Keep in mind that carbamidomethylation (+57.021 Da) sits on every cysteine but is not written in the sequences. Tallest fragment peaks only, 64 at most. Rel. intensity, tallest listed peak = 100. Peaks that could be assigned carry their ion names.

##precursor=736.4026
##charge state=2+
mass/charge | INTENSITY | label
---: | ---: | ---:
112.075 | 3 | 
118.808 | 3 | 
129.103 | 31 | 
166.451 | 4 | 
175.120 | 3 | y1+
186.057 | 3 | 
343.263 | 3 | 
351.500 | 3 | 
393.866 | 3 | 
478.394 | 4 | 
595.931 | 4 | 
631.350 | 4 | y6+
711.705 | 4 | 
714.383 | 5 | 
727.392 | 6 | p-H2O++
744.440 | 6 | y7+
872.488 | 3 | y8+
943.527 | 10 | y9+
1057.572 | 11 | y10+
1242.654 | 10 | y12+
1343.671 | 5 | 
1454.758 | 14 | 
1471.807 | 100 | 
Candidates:
#1 KTNANAQINTLAGR: high
Mods: none
Molecular formula: C60H106N22O21
Calculated mass: 1470.7903 Da
Intensity explained: 22%
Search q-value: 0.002
Observed mass: 1470.791 Da
Termini: one end was not made by the enzyme

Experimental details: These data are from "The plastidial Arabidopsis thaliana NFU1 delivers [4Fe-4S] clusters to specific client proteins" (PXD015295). Taxonomy: Arabidopsis thaliana. The digest was prepared with trypsin. Instrument used: Q Exactive. The peak lists were processed by MaxQuant, which moves fragments of known charge to their 1+ m/z.